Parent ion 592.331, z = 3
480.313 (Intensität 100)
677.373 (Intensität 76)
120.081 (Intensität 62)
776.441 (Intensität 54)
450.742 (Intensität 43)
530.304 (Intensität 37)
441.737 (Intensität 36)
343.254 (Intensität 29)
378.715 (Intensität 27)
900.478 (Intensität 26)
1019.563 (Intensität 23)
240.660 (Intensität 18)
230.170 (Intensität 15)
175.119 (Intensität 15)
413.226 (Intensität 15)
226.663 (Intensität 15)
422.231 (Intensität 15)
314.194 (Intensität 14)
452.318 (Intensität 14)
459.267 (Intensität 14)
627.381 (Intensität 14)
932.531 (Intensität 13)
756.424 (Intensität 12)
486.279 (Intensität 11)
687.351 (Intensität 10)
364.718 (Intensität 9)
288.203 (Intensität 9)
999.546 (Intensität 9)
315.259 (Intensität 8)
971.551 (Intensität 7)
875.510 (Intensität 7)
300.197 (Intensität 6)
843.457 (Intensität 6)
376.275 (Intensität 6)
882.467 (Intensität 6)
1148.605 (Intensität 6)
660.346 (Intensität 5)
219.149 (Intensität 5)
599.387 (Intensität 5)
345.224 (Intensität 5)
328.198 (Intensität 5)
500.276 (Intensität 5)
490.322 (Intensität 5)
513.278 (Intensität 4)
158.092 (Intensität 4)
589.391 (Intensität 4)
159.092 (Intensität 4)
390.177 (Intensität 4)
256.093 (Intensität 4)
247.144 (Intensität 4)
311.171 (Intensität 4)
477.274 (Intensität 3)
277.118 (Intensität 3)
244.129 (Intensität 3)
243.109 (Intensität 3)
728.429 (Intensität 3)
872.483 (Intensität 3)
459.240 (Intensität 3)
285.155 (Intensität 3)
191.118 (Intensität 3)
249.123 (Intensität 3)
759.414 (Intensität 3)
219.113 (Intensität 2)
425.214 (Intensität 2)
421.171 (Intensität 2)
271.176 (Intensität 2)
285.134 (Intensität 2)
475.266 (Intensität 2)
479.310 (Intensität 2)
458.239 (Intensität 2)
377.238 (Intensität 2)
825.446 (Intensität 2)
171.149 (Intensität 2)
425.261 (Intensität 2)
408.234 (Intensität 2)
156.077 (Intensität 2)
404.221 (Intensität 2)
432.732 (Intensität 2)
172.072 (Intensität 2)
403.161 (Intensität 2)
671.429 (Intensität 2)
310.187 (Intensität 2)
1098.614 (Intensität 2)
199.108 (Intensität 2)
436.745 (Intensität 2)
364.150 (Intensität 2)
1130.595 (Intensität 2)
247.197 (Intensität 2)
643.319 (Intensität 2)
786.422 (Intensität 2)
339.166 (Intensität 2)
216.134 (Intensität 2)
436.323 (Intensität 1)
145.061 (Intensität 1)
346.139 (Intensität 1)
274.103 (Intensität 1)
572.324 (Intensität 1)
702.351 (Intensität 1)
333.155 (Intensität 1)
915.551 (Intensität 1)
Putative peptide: (tmt)-LHFESGVVFANGIR
Est. probability: 0.99
Could also be: nothing close
PTMs: a TMT 6/10/11-plex tag on the N-terminus
Theoretical neutral mass: 1773.9729 Da
Matched intensity: 87%
Backbone bonds with an ion: 13 of 13
From protein: RE21095p (GstE6, Q7JZM3)
Order not shown by the fragments: none
Identified fragments:
mz,ion
175.119,y1
288.203,y2
345.224,y3
459.267,y4
530.304,y5
677.373,y6
776.441,y7
875.510,y8
932.531,y9
1019.563,y10
1148.605,y11
343.254,b1
480.313,b2
240.660,b2++
627.381,b3
314.194,b3++
756.424,b4
378.715,b4++
843.457,b5
422.231,b5++
900.478,b6
450.742,b6++
999.546,b7
500.276,b7++
1098.614,b8
158.092,y1-NH3
271.176,y2-NH3
328.198,y3-NH3
513.278,y5-NH3
660.346,y6-NH3
759.414,y7-NH3
1130.595,y11-H2O
825.446,b5-H2O
413.226,b5-H2O++
882.467,b6-H2O
441.737,b6-H2O++
315.259,a1
452.318,a2
599.387,a3
728.429,a4
872.483,a6
971.551,a7
145.061,internal SG
172.072,internal NG
191.118,internal FA-CO
219.113,internal FA
219.149,internal VF-CO
243.109,internal ANG
244.129,internal SGV
247.144,internal VF
249.123,internal FE-CO
256.093,internal ESG-H2O
274.103,internal ESG
277.118,internal FE
285.134,internal HF
285.155,internal NGI
333.155,internal FAN
346.139,internal FES-H2O
364.150,internal FES
390.177,internal FANG
421.171,internal FESG
120.081,Imm-F
230.170,whole tag

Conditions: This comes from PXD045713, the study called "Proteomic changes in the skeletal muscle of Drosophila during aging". Organism of origin: Drosophila melanogaster. Recorded for this sample: run type: fraction series; strain: w1118; material: thorax (skeletal muscle), male; mixed conditions: age 1 week and 8 weeks; fraction: 6. Digestion of the proteins employed trypsin. Spectra were acquired by HCD fragmentation; the instrument was Orbitrap Fusion.